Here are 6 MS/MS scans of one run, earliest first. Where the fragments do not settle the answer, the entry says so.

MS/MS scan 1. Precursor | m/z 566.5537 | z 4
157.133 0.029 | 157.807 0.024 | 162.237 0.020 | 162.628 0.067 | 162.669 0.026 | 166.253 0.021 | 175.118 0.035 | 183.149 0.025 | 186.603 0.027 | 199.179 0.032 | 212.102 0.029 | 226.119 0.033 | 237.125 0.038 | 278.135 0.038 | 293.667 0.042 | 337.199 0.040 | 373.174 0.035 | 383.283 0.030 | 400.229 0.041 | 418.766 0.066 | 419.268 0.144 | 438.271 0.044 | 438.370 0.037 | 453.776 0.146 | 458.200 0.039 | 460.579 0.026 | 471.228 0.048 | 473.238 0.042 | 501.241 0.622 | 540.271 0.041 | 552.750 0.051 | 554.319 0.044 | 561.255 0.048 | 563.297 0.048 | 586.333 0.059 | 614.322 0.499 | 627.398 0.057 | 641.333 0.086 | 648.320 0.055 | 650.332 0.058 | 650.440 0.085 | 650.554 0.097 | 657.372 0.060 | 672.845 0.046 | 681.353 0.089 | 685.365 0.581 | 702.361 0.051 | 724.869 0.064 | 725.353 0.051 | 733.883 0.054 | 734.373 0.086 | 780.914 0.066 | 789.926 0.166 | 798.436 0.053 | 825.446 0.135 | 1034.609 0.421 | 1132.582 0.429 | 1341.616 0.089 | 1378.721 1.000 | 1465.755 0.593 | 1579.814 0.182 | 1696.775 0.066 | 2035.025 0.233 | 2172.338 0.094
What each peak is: int(PN) = 212.102, y3 = 438.271, b4 = 501.241, b10-NH3^2 = 540.271, a5 = 586.333, b5 = 614.322, y10^2 = 641.333, a6 = 657.372, y11-NH3^2 = 681.353, b6 = 685.365, y12-NH3^2 = 724.869, y13-H2O^2 = 780.914, y13^2 = 789.926, b7 = 798.436, y14^2 = 825.446, y11 = 1378.721, y12 = 1465.755
Top hit: DRTQLAISPNNHEVHIYKK (tentative); or DRTQIAISPNNHEVHIYKK (tentative)

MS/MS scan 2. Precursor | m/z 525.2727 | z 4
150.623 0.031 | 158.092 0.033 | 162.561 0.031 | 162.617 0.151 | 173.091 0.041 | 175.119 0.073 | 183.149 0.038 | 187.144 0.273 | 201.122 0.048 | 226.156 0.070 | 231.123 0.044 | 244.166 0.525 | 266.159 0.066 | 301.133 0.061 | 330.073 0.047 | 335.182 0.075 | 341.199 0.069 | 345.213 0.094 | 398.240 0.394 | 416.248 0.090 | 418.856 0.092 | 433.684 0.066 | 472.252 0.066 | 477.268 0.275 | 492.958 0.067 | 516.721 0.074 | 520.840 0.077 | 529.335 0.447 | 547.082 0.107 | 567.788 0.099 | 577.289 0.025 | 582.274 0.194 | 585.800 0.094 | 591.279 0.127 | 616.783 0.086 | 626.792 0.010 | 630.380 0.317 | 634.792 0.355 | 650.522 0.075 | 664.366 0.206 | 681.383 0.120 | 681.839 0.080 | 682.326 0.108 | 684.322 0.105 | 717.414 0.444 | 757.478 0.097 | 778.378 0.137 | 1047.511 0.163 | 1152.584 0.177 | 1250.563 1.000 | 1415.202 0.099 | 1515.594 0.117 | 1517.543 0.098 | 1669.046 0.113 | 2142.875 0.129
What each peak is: int(AT) = 173.091, int(LS) = 201.122, y2-H2O = 226.156, y2 = 244.166, b2 = 266.159, b3-H3PO4 = 335.182, y3 = 345.213, y4-H2O = 398.240, y4 = 416.248, b7^2 = 433.684, y5 = 529.335, b10-H2O^2 = 582.274, b11-H3PO4^2 = 585.800, b10^2 = 591.279, y6 = 630.380, b11^2 = 634.792, b12-H2O^2 = 682.326, y7 = 717.414, b11-H2O = 1250.563
Top hit: KHS[+79.9663]PQHATTLSLSTLATPK (good)
Theoretical neutral mass: 2097.0620 Da

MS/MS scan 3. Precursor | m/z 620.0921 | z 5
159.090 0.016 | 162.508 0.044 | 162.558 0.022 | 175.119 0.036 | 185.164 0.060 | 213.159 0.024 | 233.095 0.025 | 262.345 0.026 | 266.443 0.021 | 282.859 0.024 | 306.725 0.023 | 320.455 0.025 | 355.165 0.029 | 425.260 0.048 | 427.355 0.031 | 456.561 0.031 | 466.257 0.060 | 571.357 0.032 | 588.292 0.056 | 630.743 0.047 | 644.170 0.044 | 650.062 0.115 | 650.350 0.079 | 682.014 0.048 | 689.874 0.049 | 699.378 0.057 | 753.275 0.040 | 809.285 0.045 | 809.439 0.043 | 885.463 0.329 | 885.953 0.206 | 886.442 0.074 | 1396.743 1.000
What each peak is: y1 = 175.119, a2 = 185.164, b2 = 213.159, y3 = 425.260, y12^3 = 466.257, y11^2 = 650.350, y12-H2O^2 = 689.874, y5 = 699.378, y12 = 1396.743
Top hit: VIPEQHC[+57.0215]TS[+79.9663]PDENIPSDLATLHHHLR (tentative); or VIPEQHC[+57.0215]T[+79.9663]SPDENIPSDLATLHHHLR (speculative)

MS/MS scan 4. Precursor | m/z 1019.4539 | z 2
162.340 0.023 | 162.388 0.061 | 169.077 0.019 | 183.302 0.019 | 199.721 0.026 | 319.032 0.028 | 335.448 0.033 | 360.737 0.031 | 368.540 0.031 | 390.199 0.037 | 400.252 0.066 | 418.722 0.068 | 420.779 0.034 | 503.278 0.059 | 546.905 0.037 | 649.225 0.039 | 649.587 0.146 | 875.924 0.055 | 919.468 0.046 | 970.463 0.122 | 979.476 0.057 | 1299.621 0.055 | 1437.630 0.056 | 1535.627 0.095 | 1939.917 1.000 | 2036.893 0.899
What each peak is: y3 = 390.199, y4 = 503.278, y8 = 919.468, precursor-H3PO4^2 = 970.463, b13-H3PO4 = 1437.630, b13 = 1535.627
Top hit: S[+79.9663]RSLSESYELSTDLQDK (speculative); or SRSLSES[+79.9663]YELSTDLQDK (speculative); or SRSLS[+79.9663]ESYELSTDLQDK (speculative); or SRS[+79.9663]LSESYELSTDLQDK (speculative)

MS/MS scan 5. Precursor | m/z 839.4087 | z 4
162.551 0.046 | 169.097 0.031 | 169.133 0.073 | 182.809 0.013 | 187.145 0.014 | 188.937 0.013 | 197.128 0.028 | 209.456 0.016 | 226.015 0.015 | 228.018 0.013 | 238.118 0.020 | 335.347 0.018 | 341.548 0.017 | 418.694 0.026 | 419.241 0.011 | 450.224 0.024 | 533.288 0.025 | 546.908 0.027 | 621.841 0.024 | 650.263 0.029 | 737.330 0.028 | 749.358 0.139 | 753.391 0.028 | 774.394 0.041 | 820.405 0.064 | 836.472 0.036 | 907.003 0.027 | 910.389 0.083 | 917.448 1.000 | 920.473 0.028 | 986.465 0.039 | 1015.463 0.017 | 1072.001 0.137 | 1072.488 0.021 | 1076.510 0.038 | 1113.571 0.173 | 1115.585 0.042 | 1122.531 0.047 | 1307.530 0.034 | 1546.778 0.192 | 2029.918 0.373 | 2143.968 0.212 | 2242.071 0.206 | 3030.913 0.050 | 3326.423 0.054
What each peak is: int(PA) = 169.097, int(VP-CO) = 169.133, int(VP) = 197.128, y3 = 419.241, y8-H2O^2 = 450.224, y4 = 533.288, y6 = 749.358, y7 = 820.405, b16^2 = 910.389, y8 = 917.448, b18^2 = 1015.463, b19^2 = 1072.001, y10 = 1113.571, b18 = 2029.918, b20 = 2242.071
Top hit: AAADLM[+15.9949]AYC[+57.0215]DAHIREDPLIVPVPASENPFR (good)
Theoretical neutral mass: 3353.6173 Da

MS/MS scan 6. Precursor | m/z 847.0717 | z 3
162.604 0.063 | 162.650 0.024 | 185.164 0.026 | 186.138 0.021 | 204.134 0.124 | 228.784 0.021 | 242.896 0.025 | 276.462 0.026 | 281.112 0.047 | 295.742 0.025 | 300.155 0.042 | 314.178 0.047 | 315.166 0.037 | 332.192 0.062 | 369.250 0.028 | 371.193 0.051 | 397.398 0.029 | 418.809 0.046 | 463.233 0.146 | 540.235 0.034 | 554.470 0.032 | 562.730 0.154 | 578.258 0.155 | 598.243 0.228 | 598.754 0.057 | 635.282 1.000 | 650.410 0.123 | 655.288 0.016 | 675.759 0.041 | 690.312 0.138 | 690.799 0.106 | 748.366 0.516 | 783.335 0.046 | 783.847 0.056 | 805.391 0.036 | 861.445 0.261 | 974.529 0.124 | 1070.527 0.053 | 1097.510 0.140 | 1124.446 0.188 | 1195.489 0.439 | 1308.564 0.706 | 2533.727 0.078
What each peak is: a2 = 185.164, y2 = 204.134, int(LAD) = 300.155, y3-NH3 = 315.166, y3 = 332.192, int(ALAD) = 371.193, y4 = 463.233, y5 = 578.258, y6 = 635.282, y7 = 748.366, y8 = 861.445, y9 = 974.529, b11-H3PO4 = 1097.510, b10 = 1124.446, b11 = 1195.489, b12 = 1308.564
Top hit: VLNTGS[+79.9663]DVEEALADALLLGDMQGK (tentative); or VLNT[+79.9663]GSDVEEALADALLLGDMQGK (speculative)

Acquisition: Derived from Carassius carassius. Sample conditions: material: brain; extract: phosphopeptides (TiO2 enrichment). The peptides come from proteins digested with trypsin. Instrument: Q Exactive.